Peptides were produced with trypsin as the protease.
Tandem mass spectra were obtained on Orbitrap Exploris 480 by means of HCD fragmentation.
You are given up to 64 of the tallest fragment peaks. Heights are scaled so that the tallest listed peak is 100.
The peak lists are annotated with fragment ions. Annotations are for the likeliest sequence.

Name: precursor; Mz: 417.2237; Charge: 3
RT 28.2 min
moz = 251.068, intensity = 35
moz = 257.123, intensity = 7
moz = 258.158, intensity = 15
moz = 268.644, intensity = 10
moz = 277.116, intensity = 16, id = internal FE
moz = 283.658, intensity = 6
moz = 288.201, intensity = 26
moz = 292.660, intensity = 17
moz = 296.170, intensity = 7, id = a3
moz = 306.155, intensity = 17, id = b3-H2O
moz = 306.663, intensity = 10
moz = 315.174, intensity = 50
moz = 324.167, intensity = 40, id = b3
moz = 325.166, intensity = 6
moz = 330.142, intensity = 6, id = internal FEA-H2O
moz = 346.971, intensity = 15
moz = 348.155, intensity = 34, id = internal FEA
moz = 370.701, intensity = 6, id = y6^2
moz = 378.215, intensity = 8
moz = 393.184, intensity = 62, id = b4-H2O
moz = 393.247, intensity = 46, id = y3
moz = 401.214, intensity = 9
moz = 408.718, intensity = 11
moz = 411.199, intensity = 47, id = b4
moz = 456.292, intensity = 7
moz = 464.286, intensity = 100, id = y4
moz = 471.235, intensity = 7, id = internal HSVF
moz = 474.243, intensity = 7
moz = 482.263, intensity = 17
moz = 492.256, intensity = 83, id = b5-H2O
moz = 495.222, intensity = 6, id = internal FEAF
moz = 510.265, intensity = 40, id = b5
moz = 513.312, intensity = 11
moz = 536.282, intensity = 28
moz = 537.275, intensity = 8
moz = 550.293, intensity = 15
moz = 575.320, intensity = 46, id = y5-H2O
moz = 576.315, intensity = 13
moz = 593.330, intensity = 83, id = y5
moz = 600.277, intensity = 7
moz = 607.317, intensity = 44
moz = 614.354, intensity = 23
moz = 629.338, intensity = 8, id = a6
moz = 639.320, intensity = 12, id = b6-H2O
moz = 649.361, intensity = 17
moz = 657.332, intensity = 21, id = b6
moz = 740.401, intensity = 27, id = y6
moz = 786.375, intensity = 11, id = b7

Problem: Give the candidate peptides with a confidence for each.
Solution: SVHSVFEAFVK
Match probability: 0.99
Other possibilities: n/a

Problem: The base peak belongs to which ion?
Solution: At m/z 464.286: y4, corresponding to the last 4 residues (AFVK), charge 1+.

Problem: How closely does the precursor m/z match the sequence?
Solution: The m/z calculates to 417.2240, so the error is -0.8 ppm.